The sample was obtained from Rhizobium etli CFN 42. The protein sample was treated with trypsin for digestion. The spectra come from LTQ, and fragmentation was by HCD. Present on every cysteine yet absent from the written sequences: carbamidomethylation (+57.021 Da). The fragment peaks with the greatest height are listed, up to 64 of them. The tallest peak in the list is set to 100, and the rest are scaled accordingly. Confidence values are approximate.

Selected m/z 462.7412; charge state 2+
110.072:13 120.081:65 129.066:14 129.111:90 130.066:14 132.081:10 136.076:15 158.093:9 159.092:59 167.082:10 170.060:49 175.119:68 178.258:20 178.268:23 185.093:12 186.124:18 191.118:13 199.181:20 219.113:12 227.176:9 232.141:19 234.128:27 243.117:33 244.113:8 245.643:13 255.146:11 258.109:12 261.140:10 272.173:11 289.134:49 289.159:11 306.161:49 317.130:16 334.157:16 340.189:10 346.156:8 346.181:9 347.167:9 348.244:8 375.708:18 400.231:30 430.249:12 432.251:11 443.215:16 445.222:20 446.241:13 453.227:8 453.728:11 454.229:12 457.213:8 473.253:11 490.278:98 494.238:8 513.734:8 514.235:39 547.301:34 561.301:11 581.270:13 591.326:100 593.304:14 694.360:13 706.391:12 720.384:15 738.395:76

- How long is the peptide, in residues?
  Number of residues: 7.

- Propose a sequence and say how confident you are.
  WFTPAFR (prob. 0.98)

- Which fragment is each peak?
  120.08	F immonium
158.09	y1-NH3
159.09	W immonium
175.12	y1
191.12	int AF-CO
219.11	int AF
245.64	y4++
306.16	a2
334.16	b2
454.23	parent-NH3++
473.25	y4-NH3
490.28	y4
591.33	y5
720.38	y6-H2O
738.40	y6

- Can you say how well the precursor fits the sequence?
  Compared with the calculated m/z (462.7400), the error amounts to +2.7 ppm.

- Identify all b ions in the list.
  b2.

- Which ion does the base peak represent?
  Identity of m/z 591.326: y5 - the last 5 residues (TPAFR), charge 1+.